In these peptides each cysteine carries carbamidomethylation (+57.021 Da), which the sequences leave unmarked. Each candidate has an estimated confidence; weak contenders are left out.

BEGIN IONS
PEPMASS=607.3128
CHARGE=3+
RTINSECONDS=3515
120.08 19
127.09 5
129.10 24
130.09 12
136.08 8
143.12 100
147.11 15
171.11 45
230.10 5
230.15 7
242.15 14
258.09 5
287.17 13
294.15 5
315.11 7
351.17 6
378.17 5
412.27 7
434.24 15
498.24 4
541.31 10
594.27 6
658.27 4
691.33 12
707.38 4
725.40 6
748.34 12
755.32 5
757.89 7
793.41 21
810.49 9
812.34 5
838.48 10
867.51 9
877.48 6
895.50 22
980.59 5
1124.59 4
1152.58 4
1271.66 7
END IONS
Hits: {"AVAALREPSLGPCFGM(ox)K": "99%"}
PTMs: oxidation on M16; Elemental formula: C79H130N22O23S2; Error: +2.5 ppm; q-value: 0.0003; Source protein: Formate--tetrahydrofolate ligase (fhs, Q73RR6); Residues: 88-104; Taxon: Treponema denticola; Stretches of unproven order: A1-V2, A4-S9
Fragment annotation:
immonium F	120.08
y1-H2O+	129.10
y1-NH3+	130.09
a2+	143.12
y1+	147.11
b2+	171.11
int PC-CO	230.10
y2-CH4SO+	230.15
b3+	242.15
int PC	258.09
y3-CH4SO+	287.17
y2+	294.15
int GPC	315.11
y3+	351.17
y6++	378.17
int AALR	412.27
y4-CH4SO+	434.24
y4+	498.24
y5-CH4SO+	594.27
y5+	658.27
y6-CH4SO+	691.33
y7-CH4SO+	748.34
y6+	755.32
y7+	812.34
a9+	867.51
b9-H2O+	877.48
b9+	895.50

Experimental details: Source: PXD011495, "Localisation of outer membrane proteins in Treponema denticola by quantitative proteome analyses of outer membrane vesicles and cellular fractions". The sample was sourced from Treponema denticola ATCC 35405. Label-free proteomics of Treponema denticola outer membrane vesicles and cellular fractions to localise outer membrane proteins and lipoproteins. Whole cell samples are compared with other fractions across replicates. Sample conditions: strain: ATCC 35405. Digestion of the proteins employed trypsin. The fragmentation method was HCD, and the measurements were made on Q Exactive.